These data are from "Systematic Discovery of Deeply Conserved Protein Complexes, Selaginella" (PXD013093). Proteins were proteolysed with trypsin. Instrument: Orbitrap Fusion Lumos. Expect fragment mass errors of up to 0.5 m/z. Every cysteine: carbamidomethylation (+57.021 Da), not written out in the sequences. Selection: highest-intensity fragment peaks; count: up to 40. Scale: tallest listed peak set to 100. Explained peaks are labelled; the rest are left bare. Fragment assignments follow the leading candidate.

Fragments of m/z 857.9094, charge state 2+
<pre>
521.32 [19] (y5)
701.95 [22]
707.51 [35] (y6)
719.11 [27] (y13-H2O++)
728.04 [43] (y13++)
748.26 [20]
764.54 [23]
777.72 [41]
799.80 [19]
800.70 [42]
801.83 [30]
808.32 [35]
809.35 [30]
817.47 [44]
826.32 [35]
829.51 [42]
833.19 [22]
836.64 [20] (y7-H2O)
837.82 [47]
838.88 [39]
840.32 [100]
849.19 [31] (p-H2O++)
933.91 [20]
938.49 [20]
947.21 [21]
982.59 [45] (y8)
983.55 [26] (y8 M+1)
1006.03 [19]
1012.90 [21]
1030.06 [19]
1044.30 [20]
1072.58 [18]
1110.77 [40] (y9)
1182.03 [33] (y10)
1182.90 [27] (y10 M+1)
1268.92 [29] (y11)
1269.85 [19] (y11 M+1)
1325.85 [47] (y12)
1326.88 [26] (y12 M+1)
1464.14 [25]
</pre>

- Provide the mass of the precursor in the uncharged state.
  The m/z less the proton mass (1.00728), all multiplied by 2, is 1713.804 Da.

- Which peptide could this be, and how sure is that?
  LFEGSAQQM[+15.9949]WSSLSK
How sure: very high
Alternative assignments: none

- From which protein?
  Metallo-beta-lactamase domain-containing protein (SELMODRAFT_164521, D8QP33), residues 208 to 222; number of other genes with the same peptide: 1.

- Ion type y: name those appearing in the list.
  y5, y6, y8, y9, y10, y11, y12 and y13.

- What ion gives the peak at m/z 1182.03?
  m/z 1182.03 is due to y10, that is, the last 10 residues (AQQMWSSLSK), charge 1+.

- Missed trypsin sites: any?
  Zero.